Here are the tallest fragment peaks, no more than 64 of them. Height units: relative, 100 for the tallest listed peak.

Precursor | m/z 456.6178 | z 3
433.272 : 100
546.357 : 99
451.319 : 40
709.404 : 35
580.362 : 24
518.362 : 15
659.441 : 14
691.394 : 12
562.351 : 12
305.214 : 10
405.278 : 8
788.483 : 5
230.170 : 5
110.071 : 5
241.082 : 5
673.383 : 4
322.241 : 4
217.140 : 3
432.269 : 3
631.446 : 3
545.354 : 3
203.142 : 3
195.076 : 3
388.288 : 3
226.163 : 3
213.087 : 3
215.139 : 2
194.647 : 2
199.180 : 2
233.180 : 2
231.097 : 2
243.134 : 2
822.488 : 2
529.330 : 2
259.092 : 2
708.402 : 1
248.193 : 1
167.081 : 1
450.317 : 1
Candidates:
1. (tmtpro)-IAGLEEK(tmtpro): highly likely, 90%
Modifications: a TMTpro tag on the N-terminus and a TMTpro tag on K7
Calculated monoisotopic mass: 1366.8317 Da
Precursor error: -0.1 ppm
Bonds covered: 4 of 6
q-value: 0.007
Precursor neutral mass: 1366.832 Da
Stretches of unproven order: I1-G3
Fragment annotation:
451.32,y1
226.16,y1^2
580.36,y2
709.40,y3
822.49,y4
546.36,b3
659.44,b4
788.48,b5
562.35,y2-18
691.39,y3-18
518.36,a3
631.45,a4
215.14,LE-28 internal
231.10,EE-28 internal
241.08,EE-18 internal
243.13,LE internal
259.09,EE internal
305.21,whole tag

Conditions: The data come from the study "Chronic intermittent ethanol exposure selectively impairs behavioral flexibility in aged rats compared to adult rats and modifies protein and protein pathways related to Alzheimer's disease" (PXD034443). The sample originates from Rattus norvegicus. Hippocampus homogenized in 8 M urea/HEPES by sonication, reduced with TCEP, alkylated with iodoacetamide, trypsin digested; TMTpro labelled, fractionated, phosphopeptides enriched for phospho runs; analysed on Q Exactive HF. Enzyme: trypsin. Run on Q Exactive HF.